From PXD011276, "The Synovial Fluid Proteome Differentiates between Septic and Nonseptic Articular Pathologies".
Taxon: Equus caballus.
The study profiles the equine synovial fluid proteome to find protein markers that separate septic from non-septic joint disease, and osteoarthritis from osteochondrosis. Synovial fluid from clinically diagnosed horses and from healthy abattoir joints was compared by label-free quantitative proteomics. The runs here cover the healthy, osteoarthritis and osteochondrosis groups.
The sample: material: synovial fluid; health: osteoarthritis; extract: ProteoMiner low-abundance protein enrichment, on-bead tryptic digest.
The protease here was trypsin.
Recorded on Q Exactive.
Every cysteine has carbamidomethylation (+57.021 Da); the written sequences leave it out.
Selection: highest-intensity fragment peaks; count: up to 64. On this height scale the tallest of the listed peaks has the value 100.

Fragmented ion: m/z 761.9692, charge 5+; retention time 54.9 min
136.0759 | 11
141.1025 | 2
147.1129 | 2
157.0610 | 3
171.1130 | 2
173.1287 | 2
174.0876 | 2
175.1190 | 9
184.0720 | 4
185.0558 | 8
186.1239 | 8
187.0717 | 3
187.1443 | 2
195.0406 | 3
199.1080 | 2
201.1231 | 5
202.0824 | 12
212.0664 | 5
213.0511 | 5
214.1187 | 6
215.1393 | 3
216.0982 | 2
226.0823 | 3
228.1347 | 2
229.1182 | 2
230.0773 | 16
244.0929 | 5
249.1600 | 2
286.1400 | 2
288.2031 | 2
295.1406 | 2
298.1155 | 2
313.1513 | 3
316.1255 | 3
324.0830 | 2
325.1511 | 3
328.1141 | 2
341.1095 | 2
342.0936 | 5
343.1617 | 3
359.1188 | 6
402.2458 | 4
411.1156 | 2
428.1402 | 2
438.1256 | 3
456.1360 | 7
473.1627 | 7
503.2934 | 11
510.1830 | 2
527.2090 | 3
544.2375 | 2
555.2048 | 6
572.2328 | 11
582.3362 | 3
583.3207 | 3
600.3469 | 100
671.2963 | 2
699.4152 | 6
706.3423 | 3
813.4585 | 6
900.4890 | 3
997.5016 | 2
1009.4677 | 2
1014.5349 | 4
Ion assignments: immonium Y = 136.0759, int(PT-CO) = 171.1130, int(TV-CO) = 173.1287, y1 = 175.1190, int(NV-CO) = 186.1239, int(GE) = 187.0717, int(PT) = 199.1080, int(TV) = 201.1231, a2 = 202.0824, b2-H2O = 212.0664, b2-NH3 = 213.0511, int(NV) = 214.1187, int(TN) = 216.0982, int(NE-H2O) = 226.0823, int(NI) = 228.1347, int(ID) = 229.1182, b2 = 230.0773, int(NE) = 244.0929, int(VGE) = 286.1400, y2 = 288.2031, int(PTN-H2O) = 295.1406, int(NSN-H2O) = 298.1155, int(PTN) = 313.1513, int(NSN) = 316.1255, int(ENV-H2O) = 325.1511, b3-H2O = 341.1095, b3-NH3 = 342.0936, int(ENV) = 343.1617, b3 = 359.1188, y3 = 402.2458, b4-NH3 = 456.1360, b4 = 473.1627, y4 = 503.2934, a5 = 544.2375, b5-NH3 = 555.2048, b5 = 572.2328, y5-H2O = 582.3362, y5-NH3 = 583.3207, y5 = 600.3469, b6 = 671.2963, y6 = 699.4152, y7 = 813.4585, y8 = 900.4890, y9-NH3 = 997.5016, y9 = 1014.5349
Peptide call: DNENVVGEYSSELEKHQLYIDETVNSNVPTNIR
Match probability: 0.90
Formula: C162H253N45O61
Matched intensity: 86%
Bonds covered: 14 of 32
Order not fixed by the main ion series: D1-N2, G7-V24